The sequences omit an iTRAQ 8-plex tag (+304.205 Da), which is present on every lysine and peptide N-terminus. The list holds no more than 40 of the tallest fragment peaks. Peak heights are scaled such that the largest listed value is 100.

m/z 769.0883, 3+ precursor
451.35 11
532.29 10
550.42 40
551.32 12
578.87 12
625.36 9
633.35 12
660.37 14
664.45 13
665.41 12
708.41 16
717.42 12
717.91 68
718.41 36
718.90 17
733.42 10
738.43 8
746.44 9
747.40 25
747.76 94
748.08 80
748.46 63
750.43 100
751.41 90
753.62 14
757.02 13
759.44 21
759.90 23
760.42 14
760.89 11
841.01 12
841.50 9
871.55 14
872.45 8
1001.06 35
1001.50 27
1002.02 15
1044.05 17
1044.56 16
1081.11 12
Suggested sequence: KAYGGAYDVM(ox)SSK, 90%
PTMs: oxidation on M10
Theoretical neutral mass: 2304.2552 Da
Error: -5.3 ppm
Explained intensity: 14%
Protein match: Propionyl-CoA carboxylase beta chain, mitochondrial (PCCB, P05166)
Protein's organism: Homo sapiens
Assignments:
* 717.91 = b8²⁺
* 660.37 = b7²⁺
* 871.55 = y5
* 841.01 = b10²⁺
* 578.87 = b6²⁺
* 451.35 = y1
* 625.36 = y3
* 872.45 = y5+i

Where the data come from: Sampled organism(s): Homo sapiens. Sample conditions: material: brain frontal lobe extract; clinical group: non-dementia postmortem; extract: streptavidin affinity capture eluate with biotinylated somatostatin peptide baits; mixed baits: SST28, SST14, SST14Δ7–10 control. The digesting enzyme was trypsin. Mass spectrometer: Orbitrap Fusion ETD. Fragmentation method: CID. Fragments were measured at unit resolution, so match them within 0.5 m/z.